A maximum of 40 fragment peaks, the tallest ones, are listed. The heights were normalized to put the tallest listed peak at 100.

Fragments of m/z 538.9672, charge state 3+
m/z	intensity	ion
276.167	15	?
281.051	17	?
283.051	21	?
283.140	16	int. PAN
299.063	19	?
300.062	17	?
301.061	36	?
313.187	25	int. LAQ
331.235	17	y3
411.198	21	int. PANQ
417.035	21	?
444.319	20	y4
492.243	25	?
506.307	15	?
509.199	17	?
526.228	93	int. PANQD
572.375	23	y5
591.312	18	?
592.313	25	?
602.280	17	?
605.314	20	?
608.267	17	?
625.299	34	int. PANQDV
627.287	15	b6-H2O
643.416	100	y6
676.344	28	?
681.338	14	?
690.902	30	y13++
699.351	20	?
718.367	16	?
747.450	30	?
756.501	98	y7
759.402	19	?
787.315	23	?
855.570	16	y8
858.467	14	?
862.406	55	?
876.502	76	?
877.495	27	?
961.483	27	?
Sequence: AYPANQDVLAQLIAK (confidence 99%)
Mods: none
Molecular formula: C73H119N19O22
Calculated monoisotopic mass: 1613.8777 Da
Mass error: +1.3 ppm
Cleavages seen: 7 of 14
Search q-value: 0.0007
Protein: Peptidase, M3 (Thimet oligopeptidase) family (MXAN_7104, Q1CWK6)
Position in protein: 227-241
Protein's organism: Myxococcus xanthus

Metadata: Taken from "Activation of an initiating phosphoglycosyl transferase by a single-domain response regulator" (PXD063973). Sample origin: Myxococcus xanthus DK 1622. For digestion, trypsin was used. Recorded with HCD fragmentation (instrument: Orbitrap Exploris 480).